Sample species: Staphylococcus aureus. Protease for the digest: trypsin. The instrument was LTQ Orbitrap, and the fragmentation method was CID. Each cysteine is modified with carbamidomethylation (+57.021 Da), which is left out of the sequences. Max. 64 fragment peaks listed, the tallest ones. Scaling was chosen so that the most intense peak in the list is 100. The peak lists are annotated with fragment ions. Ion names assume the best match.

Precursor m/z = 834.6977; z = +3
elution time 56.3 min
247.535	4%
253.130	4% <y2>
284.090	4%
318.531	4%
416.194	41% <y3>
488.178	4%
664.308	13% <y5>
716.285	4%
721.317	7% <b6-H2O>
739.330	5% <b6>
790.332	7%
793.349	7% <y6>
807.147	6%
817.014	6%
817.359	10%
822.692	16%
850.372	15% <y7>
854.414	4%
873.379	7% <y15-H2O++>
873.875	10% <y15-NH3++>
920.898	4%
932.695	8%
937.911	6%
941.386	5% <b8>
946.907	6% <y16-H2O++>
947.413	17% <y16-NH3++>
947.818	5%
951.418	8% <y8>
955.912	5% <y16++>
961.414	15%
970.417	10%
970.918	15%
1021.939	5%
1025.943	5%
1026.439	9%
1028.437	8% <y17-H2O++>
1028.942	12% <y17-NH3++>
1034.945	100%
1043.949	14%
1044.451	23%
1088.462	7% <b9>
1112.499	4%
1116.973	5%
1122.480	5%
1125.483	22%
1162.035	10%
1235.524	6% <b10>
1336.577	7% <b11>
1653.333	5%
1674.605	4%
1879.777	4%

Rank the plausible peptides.
ELGEYFSDFFTSQTGETFYPH
Certainty: 99%

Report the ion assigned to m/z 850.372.
The peak at m/z 850.372 is assigned to y7, which represents the last 7 residues (GETFYPH), charge 1+.

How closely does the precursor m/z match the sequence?
Calculated m/z: 834.6973; error: +0.5 ppm.

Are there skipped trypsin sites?
None were missed.

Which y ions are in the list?
y2, y3, y5, y6, y7, y8 and y16.